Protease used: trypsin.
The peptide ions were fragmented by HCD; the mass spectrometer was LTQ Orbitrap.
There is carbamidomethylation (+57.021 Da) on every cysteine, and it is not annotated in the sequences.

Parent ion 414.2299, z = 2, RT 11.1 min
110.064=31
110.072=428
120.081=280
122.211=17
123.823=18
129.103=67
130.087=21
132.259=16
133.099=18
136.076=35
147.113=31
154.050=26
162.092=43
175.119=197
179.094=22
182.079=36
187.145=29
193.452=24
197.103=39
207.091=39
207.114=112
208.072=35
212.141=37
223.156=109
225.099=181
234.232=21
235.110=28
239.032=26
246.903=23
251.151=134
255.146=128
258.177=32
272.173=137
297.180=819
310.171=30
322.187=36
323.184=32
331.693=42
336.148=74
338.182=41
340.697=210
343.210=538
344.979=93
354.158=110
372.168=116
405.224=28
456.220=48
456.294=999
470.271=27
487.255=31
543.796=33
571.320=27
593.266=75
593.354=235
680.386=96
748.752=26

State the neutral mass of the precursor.
It is 826.445 Da, since (m/z − 1.00728) × 2 gives that value.

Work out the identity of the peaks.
{"175.119": "y1", "272.173": "y2", "343.210": "y3", "456.294": "y4", "593.354": "y5", "297.180": "y5(2+)", "680.386": "y6", "340.697": "y6(2+)", "235.110": "b2", "372.168": "b3", "255.146": "y2-17", "331.693": "y6-18(2+)", "354.158": "b3-18", "207.114": "a2", "405.224": "p-18(2+)", "197.103": "int(SH-28)", "223.156": "int(HL-28)", "225.099": "int(SH)", "251.151": "int(HL)", "322.187": "int(HLA)", "338.182": "int(SHL)", "110.072": "imm. H", "120.081": "imm. F"}

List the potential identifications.
1. FSHLAPR (high, 99%)